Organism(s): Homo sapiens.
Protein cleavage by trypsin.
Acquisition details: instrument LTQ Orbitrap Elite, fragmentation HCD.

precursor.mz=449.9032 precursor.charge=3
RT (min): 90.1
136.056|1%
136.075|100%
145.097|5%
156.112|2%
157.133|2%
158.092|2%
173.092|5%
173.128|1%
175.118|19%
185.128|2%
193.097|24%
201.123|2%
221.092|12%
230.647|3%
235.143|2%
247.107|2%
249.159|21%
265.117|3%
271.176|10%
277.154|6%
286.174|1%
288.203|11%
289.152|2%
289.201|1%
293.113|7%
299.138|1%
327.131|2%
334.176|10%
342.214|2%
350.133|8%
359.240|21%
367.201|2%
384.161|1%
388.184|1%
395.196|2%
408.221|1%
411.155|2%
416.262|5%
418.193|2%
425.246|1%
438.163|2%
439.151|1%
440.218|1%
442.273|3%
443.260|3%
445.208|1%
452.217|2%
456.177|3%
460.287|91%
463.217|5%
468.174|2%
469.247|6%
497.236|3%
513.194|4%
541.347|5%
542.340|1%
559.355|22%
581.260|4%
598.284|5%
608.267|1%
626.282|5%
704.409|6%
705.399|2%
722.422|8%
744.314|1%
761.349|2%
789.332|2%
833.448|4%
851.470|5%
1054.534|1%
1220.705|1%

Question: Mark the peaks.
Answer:
175.118  y1 +R
288.203  y2 +I
359.240  y3 +A
460.287  y4 +T
230.647  y4^2
559.355  y5 +V
722.422  y6 +Y
277.154  b2 +YL
334.176  b3 +G
497.236  b4 +Y
626.282  b5 +E
158.092  y1-NH3
271.176  y2-NH3
342.214  y3-NH3
442.273  y4-H2O
443.260  y4-NH3
541.347  y5-H2O
704.409  y6-H2O
705.399  y6-NH3
833.448  y7-H2O
608.267  b5-H2O
249.159  a2
469.247  a4
598.284  a5
145.097  internal-TA-CO
157.133  internal-AI-CO
173.092  internal-TA
173.128  internal-VT-CO
185.128  internal-AI
193.097  internal-GY-CO
201.123  internal-VT
221.092  internal-GY
265.117  internal-YE-CO
286.174  internal-TAI
293.113  internal-YE
350.133  internal-GYE
438.163  internal-YEY-H2O
456.177  internal-YEY
463.217  internal-LGYE
513.194  internal-GYEY
136.075  imm Y

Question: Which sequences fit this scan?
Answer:
#1 YLGYEYVTAIR	high, 99%

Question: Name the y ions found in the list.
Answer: y1, y2, y3, y4, y5 and y6.